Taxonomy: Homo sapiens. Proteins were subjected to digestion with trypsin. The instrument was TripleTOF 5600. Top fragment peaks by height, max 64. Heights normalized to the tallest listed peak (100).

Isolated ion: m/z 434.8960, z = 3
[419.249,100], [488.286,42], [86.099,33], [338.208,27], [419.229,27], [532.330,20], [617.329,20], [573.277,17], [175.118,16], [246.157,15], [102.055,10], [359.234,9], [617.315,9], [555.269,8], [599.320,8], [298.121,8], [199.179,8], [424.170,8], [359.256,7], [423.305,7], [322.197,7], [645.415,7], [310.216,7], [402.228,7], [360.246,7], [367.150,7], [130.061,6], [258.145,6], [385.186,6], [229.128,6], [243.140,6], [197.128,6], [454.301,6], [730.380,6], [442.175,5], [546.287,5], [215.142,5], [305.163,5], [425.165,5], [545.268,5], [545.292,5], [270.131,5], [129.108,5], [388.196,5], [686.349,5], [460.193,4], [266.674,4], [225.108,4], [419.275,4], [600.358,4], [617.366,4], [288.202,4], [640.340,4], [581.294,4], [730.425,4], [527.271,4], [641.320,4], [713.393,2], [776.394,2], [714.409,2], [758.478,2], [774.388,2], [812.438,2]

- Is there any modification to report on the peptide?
  No.

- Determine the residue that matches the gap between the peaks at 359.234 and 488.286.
  The match is glutamate (E): gap 129.052, residue mass 129.043.

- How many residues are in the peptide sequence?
  Residue count: 11.

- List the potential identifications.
  EWSGLLEELAR
Confidence: 99%
Competing matches: nothing close

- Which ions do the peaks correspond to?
  175.118 (y1 +R), 246.157 (y2 +A), 359.234 (y3 +L), 488.286 (y4 +E), 617.329 (y5 +E), 573.277 (b5), 686.349 (b6 +L), 229.128 (y2-NH3), 599.320 (y5-H2O), 713.393 (y6-NH3), 298.121 (b2-H2O), 442.175 (b4-H2O), 102.055 (a1), 258.145 (int. SGL), 86.099 (imm(L/I))

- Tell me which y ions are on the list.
  y1, y2, y3, y4 and y5.